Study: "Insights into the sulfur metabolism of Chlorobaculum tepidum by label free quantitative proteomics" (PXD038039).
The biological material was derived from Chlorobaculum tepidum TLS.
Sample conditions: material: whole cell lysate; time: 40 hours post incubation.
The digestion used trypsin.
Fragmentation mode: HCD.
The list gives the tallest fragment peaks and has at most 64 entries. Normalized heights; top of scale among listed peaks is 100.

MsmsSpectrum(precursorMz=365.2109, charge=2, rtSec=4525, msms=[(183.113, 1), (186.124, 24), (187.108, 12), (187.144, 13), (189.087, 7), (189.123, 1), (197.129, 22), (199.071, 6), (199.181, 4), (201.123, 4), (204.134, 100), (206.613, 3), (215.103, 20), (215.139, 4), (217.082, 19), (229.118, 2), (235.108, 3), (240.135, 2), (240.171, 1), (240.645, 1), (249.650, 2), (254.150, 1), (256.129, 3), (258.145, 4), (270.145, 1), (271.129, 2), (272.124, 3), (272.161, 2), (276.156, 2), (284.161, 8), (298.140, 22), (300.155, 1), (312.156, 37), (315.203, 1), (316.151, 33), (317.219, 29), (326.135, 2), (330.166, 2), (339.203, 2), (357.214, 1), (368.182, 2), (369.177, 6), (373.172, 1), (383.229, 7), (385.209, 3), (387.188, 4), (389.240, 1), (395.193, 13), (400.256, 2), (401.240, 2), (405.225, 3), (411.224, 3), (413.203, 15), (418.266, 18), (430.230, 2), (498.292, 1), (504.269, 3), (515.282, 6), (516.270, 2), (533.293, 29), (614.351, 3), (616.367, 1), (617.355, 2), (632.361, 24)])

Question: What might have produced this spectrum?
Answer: PVDTIGK
ID confidence: 0.98
Other candidates: none

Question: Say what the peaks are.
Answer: y_2-H2O (186.124); y_2-NH3 (187.108); int(TI-CO) (187.144); int(DT-CO) (189.087); b_2 (197.129); int(DT-H2O) (199.071); y_4-NH3(2+) (201.123); y_2 (204.134); int(VD) (215.103); int(TI) (215.139); int(DT) (217.082); int(TIG-H2O) (254.150); y_5-H2O(2+) (258.145); int(TIG) (272.161); a_3 (284.161); int(VDT-H2O) (298.140); b_3 (312.156); int(VDT) (316.151); y_3 (317.219); int(DTI) (330.166); a_4 (385.209); int(DTIG) (387.188); b_4-H2O (395.193); y_4-H2O (400.256); y_4-NH3 (401.240); b_4 (413.203); y_4 (418.266); y_5-H2O (515.282); y_5-NH3 (516.270); y_5 (533.293); y_6-H2O (614.351); y_6 (632.361)

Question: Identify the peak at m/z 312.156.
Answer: The peak at m/z 312.156 is assigned to b_3, which represents the first 3 residues (PVD), charge 1+.

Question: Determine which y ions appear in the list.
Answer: y2, y3, y4, y5 and y6.